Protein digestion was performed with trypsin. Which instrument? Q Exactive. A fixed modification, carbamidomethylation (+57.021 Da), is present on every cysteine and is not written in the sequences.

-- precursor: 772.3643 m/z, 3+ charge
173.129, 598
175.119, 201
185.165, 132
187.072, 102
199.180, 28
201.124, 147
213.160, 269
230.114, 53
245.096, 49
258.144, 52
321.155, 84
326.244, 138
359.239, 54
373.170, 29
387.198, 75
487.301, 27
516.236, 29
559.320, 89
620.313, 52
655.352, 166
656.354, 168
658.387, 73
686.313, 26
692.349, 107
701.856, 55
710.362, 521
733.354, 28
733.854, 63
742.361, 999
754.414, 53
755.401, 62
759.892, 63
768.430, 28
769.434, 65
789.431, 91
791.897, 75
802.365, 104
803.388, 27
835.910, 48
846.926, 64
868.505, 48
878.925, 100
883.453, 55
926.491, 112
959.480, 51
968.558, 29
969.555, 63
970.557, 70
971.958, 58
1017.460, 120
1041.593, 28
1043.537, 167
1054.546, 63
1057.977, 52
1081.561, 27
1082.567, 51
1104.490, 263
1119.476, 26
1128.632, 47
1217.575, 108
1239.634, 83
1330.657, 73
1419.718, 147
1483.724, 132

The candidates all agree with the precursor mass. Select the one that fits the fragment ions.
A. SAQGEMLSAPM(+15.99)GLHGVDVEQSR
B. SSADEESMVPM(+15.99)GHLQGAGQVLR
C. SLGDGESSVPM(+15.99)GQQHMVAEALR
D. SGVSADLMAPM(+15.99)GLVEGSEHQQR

C = SLGDGESSVPM(+15.99)GQQHMVAEALR.

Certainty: 0.99
Peak assignments:
  742.361 y13++
  173.129 a2
  710.362 y13-CH4SO++
  175.119 y1
  201.124 b2
  1419.718 y13-CH4SO
  1483.724 y13
  926.491 y8
  187.072 internal-GE
  878.925 y16++
  789.431 y7
  559.320 y5
  1239.634 y11
  791.897 y14++
  658.387 y6
  846.926 y16-CH4SO++
  1054.546 y9
  759.892 y14-CH4SO++
  733.854 y13-NH3++
  971.958 y18++
  359.239 y3
  620.313 y11++
  258.144 b3
  1057.977 y20++
  245.096 internal-PM(+15.99)
  373.170 b4
  733.354 y13-H2O++
Probable co-eluting peptide: IVLLSSQSAQEPDR, charge 2, m/z 771.91; its peaks: b2 213.160, b3 326.244, y3 387.198, y7 802.365, y9 1017.460, y10 1104.490, y11 1217.575, y12 1330.657